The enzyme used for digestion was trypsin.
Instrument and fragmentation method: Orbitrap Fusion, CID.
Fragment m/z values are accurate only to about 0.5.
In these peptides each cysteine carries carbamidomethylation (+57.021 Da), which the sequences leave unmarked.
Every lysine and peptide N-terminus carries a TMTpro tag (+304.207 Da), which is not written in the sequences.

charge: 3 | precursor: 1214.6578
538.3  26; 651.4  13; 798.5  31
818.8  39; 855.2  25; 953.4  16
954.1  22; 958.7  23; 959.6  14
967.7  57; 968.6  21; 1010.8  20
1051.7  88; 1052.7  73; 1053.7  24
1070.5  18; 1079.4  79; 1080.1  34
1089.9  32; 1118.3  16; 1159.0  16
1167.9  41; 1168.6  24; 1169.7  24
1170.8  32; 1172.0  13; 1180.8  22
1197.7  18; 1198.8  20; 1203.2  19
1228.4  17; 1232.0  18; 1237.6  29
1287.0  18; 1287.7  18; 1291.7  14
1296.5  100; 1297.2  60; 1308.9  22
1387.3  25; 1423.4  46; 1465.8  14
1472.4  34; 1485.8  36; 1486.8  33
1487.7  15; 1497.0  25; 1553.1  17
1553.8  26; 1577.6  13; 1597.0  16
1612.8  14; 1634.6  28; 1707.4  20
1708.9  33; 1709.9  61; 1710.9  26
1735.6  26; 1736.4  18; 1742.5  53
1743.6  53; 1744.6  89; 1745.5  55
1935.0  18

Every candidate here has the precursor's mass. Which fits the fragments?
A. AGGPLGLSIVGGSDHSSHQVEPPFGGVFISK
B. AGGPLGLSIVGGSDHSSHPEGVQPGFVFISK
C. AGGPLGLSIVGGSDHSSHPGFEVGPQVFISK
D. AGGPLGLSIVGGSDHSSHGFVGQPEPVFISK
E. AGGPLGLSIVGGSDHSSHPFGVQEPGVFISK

(E)
Matched ions (b and y): 16 for A, 17 for B, 17 for C, 14 for D and 23 for E.

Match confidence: 99%
Ions assigned: 538.3 [y2] | 651.4 [y3] | 798.5 [y4] | 855.2 [y13++ or b16++] | 958.7 [b18-H2O++ or y15-NH3++] | 967.7 [b18++] | 1010.8 [y16++] | 1051.7 [y7] | 1052.7 [y7 isotope] | 1079.4 [y17++] | 1089.9 [b20++ or y30+++] | 1118.3 [b21++] | 1167.9 [b22++] | 1169.7 [b10] | 1180.8 [y8] | 1232.0 [b23++] | 1291.7 [y9-NH3] | 1296.5 [b24++] | 1308.9 [y9] | 1485.8 [b14] | 1486.8 [b14 isotope] | 1553.1 [b29++] | 1708.9 [y13] | 1709.9 [b16] | 1710.9 [b16 isotope]